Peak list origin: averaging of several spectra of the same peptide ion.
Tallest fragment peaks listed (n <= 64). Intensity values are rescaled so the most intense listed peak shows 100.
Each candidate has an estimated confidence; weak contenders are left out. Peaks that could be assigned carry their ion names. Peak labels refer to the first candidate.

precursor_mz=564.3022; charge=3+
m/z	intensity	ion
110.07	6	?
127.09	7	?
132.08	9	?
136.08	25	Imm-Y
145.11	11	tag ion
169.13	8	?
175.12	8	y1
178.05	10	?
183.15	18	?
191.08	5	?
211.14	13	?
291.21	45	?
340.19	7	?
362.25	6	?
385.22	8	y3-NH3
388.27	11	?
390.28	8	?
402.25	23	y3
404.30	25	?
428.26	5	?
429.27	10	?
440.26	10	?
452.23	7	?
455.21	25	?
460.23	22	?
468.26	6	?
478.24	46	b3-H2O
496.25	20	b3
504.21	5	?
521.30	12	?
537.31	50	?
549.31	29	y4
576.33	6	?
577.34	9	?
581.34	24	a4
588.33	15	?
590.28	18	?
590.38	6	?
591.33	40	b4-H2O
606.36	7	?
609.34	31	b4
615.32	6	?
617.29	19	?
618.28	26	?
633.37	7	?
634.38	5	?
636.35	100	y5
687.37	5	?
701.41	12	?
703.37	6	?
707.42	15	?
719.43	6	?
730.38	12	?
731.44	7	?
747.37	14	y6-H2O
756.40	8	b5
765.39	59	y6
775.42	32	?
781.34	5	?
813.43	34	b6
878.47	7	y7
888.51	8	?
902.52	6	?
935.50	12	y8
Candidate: [iTRAQ4plex]-YSTLFGLESFNLR
Confidence in the match: near certain
Modified residues: an iTRAQ 4-plex tag on the N-terminus
Explained intensity: 47%

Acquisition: The specimen is from Plasmodium falciparum. Frag. method: HCD.